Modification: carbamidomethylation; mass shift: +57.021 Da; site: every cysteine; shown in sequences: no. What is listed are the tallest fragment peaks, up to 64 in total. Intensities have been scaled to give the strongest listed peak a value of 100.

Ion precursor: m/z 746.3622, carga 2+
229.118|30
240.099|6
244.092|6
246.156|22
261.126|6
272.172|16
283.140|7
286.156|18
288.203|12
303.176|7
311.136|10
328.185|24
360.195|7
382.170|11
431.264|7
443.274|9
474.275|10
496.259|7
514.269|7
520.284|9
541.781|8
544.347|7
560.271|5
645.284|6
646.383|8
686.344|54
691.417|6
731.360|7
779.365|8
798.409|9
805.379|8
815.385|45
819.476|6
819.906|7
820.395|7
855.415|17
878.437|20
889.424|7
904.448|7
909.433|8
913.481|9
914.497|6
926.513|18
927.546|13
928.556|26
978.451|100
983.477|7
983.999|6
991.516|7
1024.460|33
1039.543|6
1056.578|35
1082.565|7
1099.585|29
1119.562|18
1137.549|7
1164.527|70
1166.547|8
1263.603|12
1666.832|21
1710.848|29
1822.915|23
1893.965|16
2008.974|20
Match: EVVWYEPDADLR
Confidence in the match: very strong
Modified residues: none
Formula: C68H98N16O22
Calculated monoisotopic mass: 1490.7042 Da
Intensity explained: 37%
Bond coverage: 7 of 11
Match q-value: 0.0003
Neutral mass: 1490.710 Da
What each peak is: 978.45 y8 | 1164.53 y9 | 686.34 y6 | 815.39 y7 | 229.12 b2 | 328.19 b3 | 288.20 y2 | 1263.60 y10 | 474.28 y4 | 514.27 b4 | 496.26 b4-H2O

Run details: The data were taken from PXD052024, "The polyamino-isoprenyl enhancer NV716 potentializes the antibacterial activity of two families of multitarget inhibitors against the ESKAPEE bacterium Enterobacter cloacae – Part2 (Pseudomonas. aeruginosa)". The sample was obtained from Pseudomonas aeruginosa BWHPSA046. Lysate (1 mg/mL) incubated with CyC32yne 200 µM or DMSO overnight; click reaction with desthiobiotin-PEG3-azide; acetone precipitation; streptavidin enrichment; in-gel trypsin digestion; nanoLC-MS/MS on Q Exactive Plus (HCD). Recorded for this sample: strain: PAO1; material: total cell lysate; extract: streptavidin enrichment of desthiobiotin-clicked proteins. Peptides were generated by digestion with trypsin. Acquisition instrument: Q Exactive Plus. These are deconvoluted peaks, so an ion of higher charge, the precursor included, can appear at its 1+ m/z.